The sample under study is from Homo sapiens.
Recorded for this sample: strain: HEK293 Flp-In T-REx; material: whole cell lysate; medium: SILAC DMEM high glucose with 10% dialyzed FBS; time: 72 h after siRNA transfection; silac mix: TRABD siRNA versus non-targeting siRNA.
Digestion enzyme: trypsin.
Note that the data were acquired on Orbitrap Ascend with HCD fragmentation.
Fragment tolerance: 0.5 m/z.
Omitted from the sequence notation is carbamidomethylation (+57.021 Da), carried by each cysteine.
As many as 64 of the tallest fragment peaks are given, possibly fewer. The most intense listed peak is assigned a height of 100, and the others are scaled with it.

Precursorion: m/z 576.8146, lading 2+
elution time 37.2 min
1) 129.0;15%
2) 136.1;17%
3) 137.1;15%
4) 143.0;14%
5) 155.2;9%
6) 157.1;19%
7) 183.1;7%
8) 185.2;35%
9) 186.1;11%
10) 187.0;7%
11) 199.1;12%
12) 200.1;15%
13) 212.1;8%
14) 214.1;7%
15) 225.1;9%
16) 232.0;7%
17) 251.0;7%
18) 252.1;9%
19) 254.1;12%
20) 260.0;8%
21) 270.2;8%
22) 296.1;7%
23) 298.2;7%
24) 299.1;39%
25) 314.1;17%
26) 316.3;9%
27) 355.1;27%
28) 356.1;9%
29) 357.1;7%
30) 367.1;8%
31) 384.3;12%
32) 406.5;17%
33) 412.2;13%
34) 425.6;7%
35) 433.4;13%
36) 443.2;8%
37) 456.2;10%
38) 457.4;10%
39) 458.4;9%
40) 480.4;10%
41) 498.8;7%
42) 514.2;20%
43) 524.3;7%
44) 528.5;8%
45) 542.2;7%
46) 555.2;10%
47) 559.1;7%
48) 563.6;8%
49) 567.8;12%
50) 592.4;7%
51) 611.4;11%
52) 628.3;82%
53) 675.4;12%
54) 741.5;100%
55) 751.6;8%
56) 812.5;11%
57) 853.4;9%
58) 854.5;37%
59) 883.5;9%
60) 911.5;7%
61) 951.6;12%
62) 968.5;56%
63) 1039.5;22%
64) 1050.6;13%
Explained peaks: y2 +ER[+10.0083] (314.1), y3 +E (443.2), y4 +A (514.2), y5 +N (628.3), y6 +I (741.5), y7 +L (854.5), y8 +N (968.5), y9 +A (1039.5), b3 +LAN (299.1), b4 +L (412.2), y2-H2O (296.1), a2 (157.1), a4 (384.3), y1 or b2 (185.2), b9-NH3 or y8-NH3 (951.6), parent-H2O 2+ (567.8)
Candidate sequences:
1. LANLINAEER[+10.0083]	99%
Intensity explained: 51% | Backbone bonds with an ion: 8 of 9 | Precursor neutral mass: 1151.615 Da